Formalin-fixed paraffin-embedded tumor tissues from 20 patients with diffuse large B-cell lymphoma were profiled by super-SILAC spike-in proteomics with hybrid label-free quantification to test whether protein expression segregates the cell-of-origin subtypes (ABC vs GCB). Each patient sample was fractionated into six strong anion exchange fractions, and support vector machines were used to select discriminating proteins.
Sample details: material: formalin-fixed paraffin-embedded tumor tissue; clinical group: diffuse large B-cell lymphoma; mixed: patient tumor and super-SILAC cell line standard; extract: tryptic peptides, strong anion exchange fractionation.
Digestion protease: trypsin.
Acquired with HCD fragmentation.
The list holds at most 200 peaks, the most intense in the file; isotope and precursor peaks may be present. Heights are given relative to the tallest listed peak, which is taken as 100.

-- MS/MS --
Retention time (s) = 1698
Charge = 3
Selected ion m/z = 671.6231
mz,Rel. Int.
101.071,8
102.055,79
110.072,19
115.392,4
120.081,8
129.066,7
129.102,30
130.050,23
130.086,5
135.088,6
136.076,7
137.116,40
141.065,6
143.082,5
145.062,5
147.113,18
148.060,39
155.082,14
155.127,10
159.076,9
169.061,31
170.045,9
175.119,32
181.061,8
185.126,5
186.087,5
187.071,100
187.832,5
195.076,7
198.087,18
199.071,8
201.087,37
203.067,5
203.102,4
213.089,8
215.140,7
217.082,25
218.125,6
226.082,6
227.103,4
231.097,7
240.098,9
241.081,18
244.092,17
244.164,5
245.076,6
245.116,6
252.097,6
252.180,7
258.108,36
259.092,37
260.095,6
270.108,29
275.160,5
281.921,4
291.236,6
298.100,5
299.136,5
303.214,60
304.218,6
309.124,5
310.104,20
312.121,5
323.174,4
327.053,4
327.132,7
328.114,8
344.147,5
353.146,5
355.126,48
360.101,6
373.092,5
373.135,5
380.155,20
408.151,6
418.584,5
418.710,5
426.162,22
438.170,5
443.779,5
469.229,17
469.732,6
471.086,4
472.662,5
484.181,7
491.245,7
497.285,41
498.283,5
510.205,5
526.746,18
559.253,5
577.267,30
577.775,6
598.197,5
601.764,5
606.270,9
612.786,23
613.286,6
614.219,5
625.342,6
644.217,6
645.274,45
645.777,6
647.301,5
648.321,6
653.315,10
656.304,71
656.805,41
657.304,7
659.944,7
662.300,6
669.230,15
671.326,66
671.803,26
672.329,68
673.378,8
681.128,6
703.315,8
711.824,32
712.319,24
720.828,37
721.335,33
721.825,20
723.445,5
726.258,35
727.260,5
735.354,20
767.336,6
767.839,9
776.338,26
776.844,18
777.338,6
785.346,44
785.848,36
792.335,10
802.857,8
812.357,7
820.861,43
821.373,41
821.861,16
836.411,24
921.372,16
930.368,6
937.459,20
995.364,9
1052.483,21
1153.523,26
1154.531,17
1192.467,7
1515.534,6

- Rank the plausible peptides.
  EGGEAEESATDTTSETN(deam)KR
Estimated confidence: 99%

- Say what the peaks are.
  175.119 y1 +R, 303.214 y2 +K, 648.321 y5 +ETN(deam), 735.354 y6 +S, 836.411 y7 +T, 418.710 y7^2+, 937.459 y8 +T, 469.229 y8^2+, 1052.483 y9 +D, 526.746 y9^2+, 1153.523 y10 +T, 577.267 y10^2+, 612.786 y11^2+ +A, 656.304 y12^2+ +S, 720.828 y13^2+ +E, 785.346 y14^2+ +E, 820.861 y15^2+ +A, 187.071 b2 +EG, 244.092 b3 +G, 373.135 b4 +E, 647.301 y12-H2O^2+, 711.824 y13-H2O^2+, 776.338 y14-H2O^2+, 812.357 y15-NH3^2+, 169.061 b2-H2O, 226.082 b3-H2O, 355.126 b4-H2O, 426.162 b5-H2O, 102.055 a1, 159.076 a2, 199.071 ES-H2O internal, 201.087 EA internal, 203.102 TT internal, 213.089 ET-H2O internal, 217.082 ES internal, 231.097 ET internal, 240.098 GEA-H2O internal, 241.081 EE-H2O internal, 258.108 GEA internal, 259.092 EE internal, 260.095 EE internal isotope, 304.218 y2 isotope, 469.732 y8^2+ isotope, 613.286 y11^2+ isotope, 656.805 y12^2+ isotope, 657.304 y12^2+ 2nd isotope, 721.335 y13^2+ isotope, 776.844 y14-H2O^2+ isotope, 785.848 y14^2+ isotope, 1154.531 y10 isotope

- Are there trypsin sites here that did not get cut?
  1; cleavage was missed after K18.

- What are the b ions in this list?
  b2, b3 and b4.

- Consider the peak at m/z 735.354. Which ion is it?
  m/z 735.354 is y6: the last 6 residues (SETNKR), charge 1+.

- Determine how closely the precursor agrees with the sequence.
  The theoretical m/z is 671.6224, which gives an error of +1.0 ppm.